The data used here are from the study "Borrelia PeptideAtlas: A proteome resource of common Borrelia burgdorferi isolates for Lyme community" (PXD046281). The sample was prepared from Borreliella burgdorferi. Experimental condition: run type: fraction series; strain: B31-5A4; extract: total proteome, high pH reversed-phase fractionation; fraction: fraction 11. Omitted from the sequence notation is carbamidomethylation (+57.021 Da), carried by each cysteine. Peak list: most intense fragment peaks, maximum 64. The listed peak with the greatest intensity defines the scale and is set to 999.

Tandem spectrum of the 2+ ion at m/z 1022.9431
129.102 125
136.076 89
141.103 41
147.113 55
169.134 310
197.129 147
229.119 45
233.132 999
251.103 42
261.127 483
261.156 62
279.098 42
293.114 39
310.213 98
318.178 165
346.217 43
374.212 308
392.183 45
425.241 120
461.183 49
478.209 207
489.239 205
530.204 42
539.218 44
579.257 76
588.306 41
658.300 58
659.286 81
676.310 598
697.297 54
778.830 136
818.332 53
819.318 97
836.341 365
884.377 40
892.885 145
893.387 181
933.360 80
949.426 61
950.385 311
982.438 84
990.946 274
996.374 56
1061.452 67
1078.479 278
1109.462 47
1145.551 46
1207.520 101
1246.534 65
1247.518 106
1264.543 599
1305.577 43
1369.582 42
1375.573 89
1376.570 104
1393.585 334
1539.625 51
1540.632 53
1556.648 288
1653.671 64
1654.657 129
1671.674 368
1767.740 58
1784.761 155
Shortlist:
#1 M[Oxidation]IIDYEGEKNCPTCGNK [99%]
Chemical formula: C83H133N23O31S3; Monoisotopic mass: 2043.8700 Da; Share of listed intensity explained: 88%; Cleavages seen: 16 of 16; Measured neutral mass: 2043.872 Da; Order taken from the database: none
Fragment matches: [(129.102, "y1-H2O"), (136.076, "immonium Y"), (147.113, "y1"), (197.129, "b2-CH4SO"), (229.119, "internal-ID"), (233.132, "a2"), (251.103, "internal-DY-CO"), (261.127, "b2"), (261.156, "y2"), (279.098, "internal-DY"), (293.114, "internal-YE"), (310.213, "b3-CH4SO"), (318.178, "y3"), (346.217, "a3"), (374.212, "b3"), (392.183, "internal-IDY"), (425.241, "b4-CH4SO"), (461.183, "y4-NH3"), (478.209, "y4"), (489.239, "b4"), (530.204, "internal-PTCGN"), (579.257, "y5"), (588.306, "b5-CH4SO"), (658.300, "y6-H2O"), (659.286, "y6-NH3"), (676.310, "y6"), (697.297, "y12(2+)"), (778.830, "y13(2+)"), (818.332, "y7-H2O"), (819.318, "y7-NH3"), (836.341, "y7"), (933.360, "y8-NH3"), (949.426, "y16(2+)"), (950.385, "y8"), (990.946, "p-CH4SO(2+)"), (1061.452, "y9-NH3"), (1078.479, "y9"), (1145.551, "b10-CH4SO"), (1207.520, "y10"), (1246.534, "y11-H2O"), (1247.518, "y11-NH3"), (1264.543, "y11"), (1305.577, "b11-CH4SO"), (1369.582, "b11"), (1375.573, "y12-H2O"), (1376.570, "y12-NH3"), (1393.585, "y12"), (1539.625, "y13-NH3"), (1540.632, "y13-NH3 iso1"), (1556.648, "y13"), (1653.671, "y14-H2O"), (1654.657, "y14-NH3"), (1671.674, "y14")]